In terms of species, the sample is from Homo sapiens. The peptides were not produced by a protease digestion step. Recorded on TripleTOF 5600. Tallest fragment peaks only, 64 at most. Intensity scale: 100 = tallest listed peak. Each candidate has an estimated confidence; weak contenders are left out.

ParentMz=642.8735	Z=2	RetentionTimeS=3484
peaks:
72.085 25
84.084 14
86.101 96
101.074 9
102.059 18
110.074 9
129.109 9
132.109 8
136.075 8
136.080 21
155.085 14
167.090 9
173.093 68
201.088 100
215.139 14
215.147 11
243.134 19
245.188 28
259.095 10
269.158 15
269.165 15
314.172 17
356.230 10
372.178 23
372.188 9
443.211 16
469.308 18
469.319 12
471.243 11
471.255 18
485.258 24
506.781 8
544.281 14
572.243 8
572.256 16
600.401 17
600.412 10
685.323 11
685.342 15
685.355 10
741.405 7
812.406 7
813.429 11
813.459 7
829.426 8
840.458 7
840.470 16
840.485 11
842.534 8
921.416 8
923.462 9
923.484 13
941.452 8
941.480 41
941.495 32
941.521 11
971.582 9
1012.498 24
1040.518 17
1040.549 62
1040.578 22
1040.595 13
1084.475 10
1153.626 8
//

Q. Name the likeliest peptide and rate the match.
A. AELEELKQVLL
Reliability: high

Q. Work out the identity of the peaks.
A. 245.19 is y2, 600.41 is y5, 842.53 is y7, 971.58 is y8, 201.09 is b2, 314.17 is b3, 443.21 is b4, 572.26 is b5, 685.34 is b6, 813.43 is b7, 941.50 is b8, 471.26 is b8(2+), 1040.55 is b9, 1153.63 is b10, 923.48 is b8-H2O, 173.09 is a2, 356.23 is KQV internal, 372.18 is ELE internal, 485.26 is LEEL internal

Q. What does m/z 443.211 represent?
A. Ion b4 is the peak at m/z 443.211: the first 4 residues (AELE), charge 1+.